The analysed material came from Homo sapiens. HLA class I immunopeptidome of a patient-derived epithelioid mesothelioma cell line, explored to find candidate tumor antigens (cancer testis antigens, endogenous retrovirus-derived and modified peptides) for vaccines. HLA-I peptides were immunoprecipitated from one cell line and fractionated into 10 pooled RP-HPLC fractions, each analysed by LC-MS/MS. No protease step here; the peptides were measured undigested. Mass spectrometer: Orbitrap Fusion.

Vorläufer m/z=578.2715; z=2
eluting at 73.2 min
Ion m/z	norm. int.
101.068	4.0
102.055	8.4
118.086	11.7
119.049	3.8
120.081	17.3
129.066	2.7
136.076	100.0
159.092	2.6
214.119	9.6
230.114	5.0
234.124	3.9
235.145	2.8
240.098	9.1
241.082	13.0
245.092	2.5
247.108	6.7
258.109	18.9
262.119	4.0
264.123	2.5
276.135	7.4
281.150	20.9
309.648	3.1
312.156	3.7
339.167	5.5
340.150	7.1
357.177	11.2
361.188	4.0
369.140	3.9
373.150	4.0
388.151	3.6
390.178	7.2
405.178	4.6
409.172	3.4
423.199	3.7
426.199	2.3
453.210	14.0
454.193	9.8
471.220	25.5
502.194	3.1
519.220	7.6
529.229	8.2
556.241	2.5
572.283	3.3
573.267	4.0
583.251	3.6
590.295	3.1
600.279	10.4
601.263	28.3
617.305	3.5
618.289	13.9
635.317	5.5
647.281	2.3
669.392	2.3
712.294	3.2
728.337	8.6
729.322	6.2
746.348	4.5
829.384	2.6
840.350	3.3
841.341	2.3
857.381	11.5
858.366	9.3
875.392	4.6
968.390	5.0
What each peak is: 102.06 is immonium E, 118.09 is y1, 120.08 is immonium F, 136.08 is immonium Y, 214.12 is internal VN, 230.11 is a2, 234.12 is internal NF-CO, 240.10 is b2-H2O, 241.08 is b2-NH3, 258.11 is b2, 262.12 is internal NF, 276.14 is internal FQ, 281.15 is y2, 339.17 is b3-H2O, 340.15 is b3-NH3, 357.18 is b3, 361.19 is internal VNF, 390.18 is internal NFQ, 405.18 is internal FQE, 453.21 is b4-H2O, 454.19 is b4-NH3, 471.22 is b4, 519.22 is internal NFQE, 590.30 is a5, 600.28 is b5-H2O, 601.26 is b5-NH3, 618.29 is b5, 728.34 is b6-H2O, 729.32 is b6-NH3, 746.35 is b6, 857.38 is b7-H2O, 858.37 is b7-NH3, 875.39 is b7
Candidates, best first: {"QEVNFQEYV": "99%"}
Mods: none; Monoisotopic mass: 1154.5244 Da; Mass error: +3.5 ppm; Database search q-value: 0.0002; Protein match: Protein S100-A6 (S100A6, P06703); Taxon: Homo sapiens; Residues whose order the peaks leave open: Q1-E2